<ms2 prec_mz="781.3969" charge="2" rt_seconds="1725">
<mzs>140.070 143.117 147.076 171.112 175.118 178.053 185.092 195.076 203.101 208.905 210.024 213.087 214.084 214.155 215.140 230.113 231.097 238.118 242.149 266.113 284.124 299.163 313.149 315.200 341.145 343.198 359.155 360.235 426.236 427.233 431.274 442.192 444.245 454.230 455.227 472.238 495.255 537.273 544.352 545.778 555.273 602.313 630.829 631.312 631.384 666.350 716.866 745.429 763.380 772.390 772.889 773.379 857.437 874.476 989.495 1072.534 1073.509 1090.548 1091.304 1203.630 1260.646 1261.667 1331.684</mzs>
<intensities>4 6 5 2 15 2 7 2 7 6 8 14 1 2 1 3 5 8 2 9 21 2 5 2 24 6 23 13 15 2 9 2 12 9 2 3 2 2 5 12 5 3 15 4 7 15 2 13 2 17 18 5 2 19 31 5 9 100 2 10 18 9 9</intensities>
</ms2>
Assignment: ETAGITDENSLAGKR (prob. 99%)
PTMs: none | Elemental formula: C63H108N20O26 | Calculated monoisotopic mass: 1560.7744 Da | Backbone bonds with an ion: 13 of 14 | Source protein: ABC transporter substrate-binding protein (RAM_46490, A0A9R0P7F7) | Protein positions: 122-136 | Residues whose order the peaks leave open: G13-K14
Identified fragments:
int(GI-CO) 143.117
int(GI) 171.112
y1+ 175.118
a2+ 203.101
b2-H2O+ 213.087
int(IT) 215.140
int(TAG) 230.113
b2+ 231.097
int(AGI) 242.149
b3-H2O+ 284.124
b4-H2O+ 341.145
int(TAGI) 343.198
b4+ 359.155
y3+ 360.235
y4+ 431.274
a5+ 444.245
b5-H2O+ 454.230
b5+ 472.238
y9++ 495.255
y10-NH3++ 537.273
y5+ 544.352
y10++ 545.778
b6-H2O+ 555.273
y11++ 602.313
y12++ 630.829
y6+ 631.384
y13++ 666.350
y14++ 716.866
y7+ 745.429
prec-H2O++ 772.390
prec-NH3++ 772.889
y8-NH3+ 857.437
y8+ 874.476
y9+ 989.495
y10-H2O+ 1072.534
y10-NH3+ 1073.509
y10+ 1090.548
y11+ 1203.630
y12+ 1260.646
y13+ 1331.684

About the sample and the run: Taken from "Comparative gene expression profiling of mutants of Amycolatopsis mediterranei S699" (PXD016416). The sample originates from Amycolatopsis mediterranei S699. Protease used: trypsin. The peptides were measured on Q Exactive.